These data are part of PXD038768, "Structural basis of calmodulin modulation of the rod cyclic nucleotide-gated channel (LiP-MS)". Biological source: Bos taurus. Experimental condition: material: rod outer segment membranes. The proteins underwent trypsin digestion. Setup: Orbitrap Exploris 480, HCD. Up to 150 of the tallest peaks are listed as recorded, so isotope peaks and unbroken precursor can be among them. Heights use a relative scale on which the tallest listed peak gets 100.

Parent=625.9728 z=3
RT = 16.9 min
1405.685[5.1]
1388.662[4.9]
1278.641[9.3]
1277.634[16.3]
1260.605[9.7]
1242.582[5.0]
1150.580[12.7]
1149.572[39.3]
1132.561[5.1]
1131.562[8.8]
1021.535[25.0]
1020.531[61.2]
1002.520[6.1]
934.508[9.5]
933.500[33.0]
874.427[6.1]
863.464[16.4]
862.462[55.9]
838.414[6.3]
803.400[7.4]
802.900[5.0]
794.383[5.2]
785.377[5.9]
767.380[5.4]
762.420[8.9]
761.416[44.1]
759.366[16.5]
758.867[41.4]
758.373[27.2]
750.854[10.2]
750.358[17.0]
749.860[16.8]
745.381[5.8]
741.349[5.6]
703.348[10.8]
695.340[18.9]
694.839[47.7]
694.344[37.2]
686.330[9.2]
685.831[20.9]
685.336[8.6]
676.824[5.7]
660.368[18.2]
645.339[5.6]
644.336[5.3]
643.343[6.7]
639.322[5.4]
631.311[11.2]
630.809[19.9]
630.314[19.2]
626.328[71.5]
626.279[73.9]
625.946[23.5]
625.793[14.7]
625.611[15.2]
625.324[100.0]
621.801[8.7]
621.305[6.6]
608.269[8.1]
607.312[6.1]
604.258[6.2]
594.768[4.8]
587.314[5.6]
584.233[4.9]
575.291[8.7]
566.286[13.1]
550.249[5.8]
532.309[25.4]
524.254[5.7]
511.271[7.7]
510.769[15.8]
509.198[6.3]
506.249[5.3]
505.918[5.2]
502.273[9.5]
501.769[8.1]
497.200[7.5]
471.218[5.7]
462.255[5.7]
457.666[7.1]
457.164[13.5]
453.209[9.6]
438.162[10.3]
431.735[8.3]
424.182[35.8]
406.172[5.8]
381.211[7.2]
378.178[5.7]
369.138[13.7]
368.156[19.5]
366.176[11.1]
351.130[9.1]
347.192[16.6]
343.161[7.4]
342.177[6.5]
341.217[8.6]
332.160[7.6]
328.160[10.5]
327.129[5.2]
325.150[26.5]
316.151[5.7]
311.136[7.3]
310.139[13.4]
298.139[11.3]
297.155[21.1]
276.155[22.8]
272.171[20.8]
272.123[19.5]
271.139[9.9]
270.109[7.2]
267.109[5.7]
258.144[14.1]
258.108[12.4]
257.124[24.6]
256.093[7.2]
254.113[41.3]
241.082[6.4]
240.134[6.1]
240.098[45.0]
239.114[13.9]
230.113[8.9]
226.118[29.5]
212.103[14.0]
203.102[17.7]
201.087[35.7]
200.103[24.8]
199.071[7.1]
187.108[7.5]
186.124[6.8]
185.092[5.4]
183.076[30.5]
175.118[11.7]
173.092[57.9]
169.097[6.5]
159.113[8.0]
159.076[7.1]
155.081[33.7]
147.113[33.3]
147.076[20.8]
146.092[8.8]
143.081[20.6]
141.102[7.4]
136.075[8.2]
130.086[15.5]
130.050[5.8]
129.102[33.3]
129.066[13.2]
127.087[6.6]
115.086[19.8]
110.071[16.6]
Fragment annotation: 147.113 (y1), 276.155 (y2), 347.192 (y3), 532.309 (y4), 660.368 (y5), 761.416 (y6), 381.211 (y6 2+), 862.462 (y7), 431.735 (y7 2+), 933.500 (y8), 1020.531 (y9), 510.769 (y9 2+), 1149.572 (y10), 575.291 (y10 2+), 1277.634 (y11), 639.322 (y11 2+), 1405.685 (y12), 703.348 (y12 2+), 767.380 (y13 2+), 802.900 (y14 2+), 838.414 (y15 2+), 201.087 (b2), 272.123 (b3), 343.161 (b4), 471.218 (b5), 129.102 (y1-H2O), 130.086 (y1-NH3), 258.144 (y2-H2O), 643.343 (y5-NH3), 1002.520 (y9-H2O), 501.769 (y9-H2O 2+), 1131.562 (y10-H2O), 566.286 (y10-H2O 2+), 1260.605 (y11-NH3), 630.314 (y11-H2O 2+), 630.809 (y11-NH3 2+), 1388.662 (y12-NH3), 694.344 (y12-H2O 2+), 694.839 (y12-NH3 2+), 758.373 (y13-H2O 2+), 758.867 (y13-NH3 2+), 794.383 (y14-NH3 2+), 183.076 (b2-H2O), 254.113 (b3-H2O), 325.150 (b4-H2O), 453.209 (b5-H2O), 173.092 (a2), 115.086 (int. AA-CO), 143.081 (int. AA), 159.076 (int. SA), 185.092 (int. TT-H2O), 200.103 (int. AQ), 203.102 (int. TT), 212.103 (int. TQ-H2O), 230.113 (int. TQ), 240.098 (int. QE-H2O), 257.124 (int. QQ), 258.108 (int. QE), 271.139 (int. AAQ), 328.160 (int. AQQ), 342.177 (int. AAAQ), 502.273 (y9-H2O 2+ isotope), 511.271 (y9 2+ isotope), 631.311 (y11-NH3 2+ isotope), 695.340 (y12-NH3 2+ isotope), 759.366 (y13-NH3 2+ isotope), 762.420 (y6 isotope), 803.400 (y14 2+ isotope), 863.464 (y7 isotope), 934.508 (y8 isotope), 1021.535 (y9 isotope), 1132.561 (y10-H2O isotope), 1150.580 (y10 isotope), 1278.641 (y11 isotope)
Top candidate: EAAAQQQESATTQK[+57.0215]AEK, 90%
Modified residues: carbamidomethylation on K14 | Mass error: -0.2 ppm | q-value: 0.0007 | Protein: Rhodopsin (RHO, P02699) | Residues: 232-248 | Protein's organism: Bos taurus | Neutral mass: 1874.897 Da | Order not fixed by the main ion series: E1-A2